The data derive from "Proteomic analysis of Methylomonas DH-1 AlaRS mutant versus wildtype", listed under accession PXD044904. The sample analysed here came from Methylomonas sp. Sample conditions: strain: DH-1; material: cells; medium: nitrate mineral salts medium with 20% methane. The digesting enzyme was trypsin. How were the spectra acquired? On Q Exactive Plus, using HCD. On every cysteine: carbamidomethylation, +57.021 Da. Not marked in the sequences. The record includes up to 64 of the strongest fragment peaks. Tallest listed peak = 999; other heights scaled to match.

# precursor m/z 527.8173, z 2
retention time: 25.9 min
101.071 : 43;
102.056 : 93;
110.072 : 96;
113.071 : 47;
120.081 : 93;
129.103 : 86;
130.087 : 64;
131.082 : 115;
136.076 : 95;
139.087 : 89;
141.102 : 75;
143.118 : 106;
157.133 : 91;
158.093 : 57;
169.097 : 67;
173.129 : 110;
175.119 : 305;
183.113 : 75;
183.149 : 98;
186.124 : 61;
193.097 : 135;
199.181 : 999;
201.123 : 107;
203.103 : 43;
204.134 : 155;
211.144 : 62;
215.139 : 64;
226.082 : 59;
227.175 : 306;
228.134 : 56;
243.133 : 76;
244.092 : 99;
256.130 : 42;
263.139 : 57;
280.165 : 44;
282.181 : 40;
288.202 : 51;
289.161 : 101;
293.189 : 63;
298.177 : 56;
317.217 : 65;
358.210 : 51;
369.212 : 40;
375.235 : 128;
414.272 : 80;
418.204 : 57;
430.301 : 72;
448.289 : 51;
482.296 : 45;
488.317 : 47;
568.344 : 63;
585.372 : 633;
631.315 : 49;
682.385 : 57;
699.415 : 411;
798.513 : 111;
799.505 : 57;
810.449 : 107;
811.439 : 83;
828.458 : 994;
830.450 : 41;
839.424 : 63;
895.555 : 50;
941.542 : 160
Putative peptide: IIENPISIR
Estimated probability: 0.99
PTMs: none | Molecular formula: C47H83N13O14 | Monoisotopic mass: 1053.6182 Da | Precursor error: +1.7 ppm | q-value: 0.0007 | Source protein: Uncharacterized protein (A1356_13700, A0A291IJA3) | Neutral mass: 1053.620 Da
Annotation: 175.12 = y1+ | 288.20 = y2+ | 375.24 = y3+ | 488.32 = y4+ | 585.37 = y5+ | 293.19 = y5++ | 699.42 = y6+ | 828.46 = y7+ | 941.54 = y8+ | 227.18 = b2+ | 158.09 = y1-NH3+ | 358.21 = y3-NH3+ | 568.34 = y5-NH3+ | 682.39 = y6-NH3+ | 810.45 = y7-H2O+ | 199.18 = a2+ | 173.13 = int IS-CO | 183.11 = int IS-H2O | 183.15 = int PI-CO | 201.12 = int IS | 211.14 = int PI | 215.14 = int IE-CO | 226.08 = int EN-H2O | 243.13 = int IE | 244.09 = int EN | 280.17 = int PIS-H2O | 298.18 = int PIS | 102.06 = imm E